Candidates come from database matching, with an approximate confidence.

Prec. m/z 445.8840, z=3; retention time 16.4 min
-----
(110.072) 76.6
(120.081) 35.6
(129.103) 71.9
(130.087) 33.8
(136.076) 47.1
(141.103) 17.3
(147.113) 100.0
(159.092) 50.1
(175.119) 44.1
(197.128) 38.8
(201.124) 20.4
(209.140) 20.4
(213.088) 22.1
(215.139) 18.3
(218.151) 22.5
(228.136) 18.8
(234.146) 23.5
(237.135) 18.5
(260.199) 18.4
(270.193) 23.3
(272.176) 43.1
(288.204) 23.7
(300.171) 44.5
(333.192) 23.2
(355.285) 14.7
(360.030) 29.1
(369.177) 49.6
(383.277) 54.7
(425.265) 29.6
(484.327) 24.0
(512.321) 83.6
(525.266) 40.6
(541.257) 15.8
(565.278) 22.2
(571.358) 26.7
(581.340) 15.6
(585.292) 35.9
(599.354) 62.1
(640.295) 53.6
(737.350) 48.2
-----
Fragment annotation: y1 = 175.119, y2 = 288.204, y3 = 425.265, y4 = 585.292, b2 = 237.135, b5 = 565.278, y8-H2O(2+) = 541.257, a2 = 209.140, imm. H = 110.072, imm. W = 159.092
Ranking:
- HVQEAWC(+57.02)HIR - secure
PTMs: carbamidomethylation on C7 | Molecular formula: C58H86N20O15S | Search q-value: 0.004 | Organism: Danio rerio
Apparently also in the isolation window: RLIESPDYQSK/3 at m/z 445.90, with y1 = 147.113, y2 = 234.146, b2 = 270.193, b3 = 383.277, b4 = 512.321, y4 = 525.266, b5 = 599.354, y5 = 640.295, y6 = 737.350

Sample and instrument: Source organism: Danio rerio. Recorded for this sample: material: gastrointestinal tract. The protease here was trypsin. Recorded with HCD fragmentation (instrument: Q Exactive HF).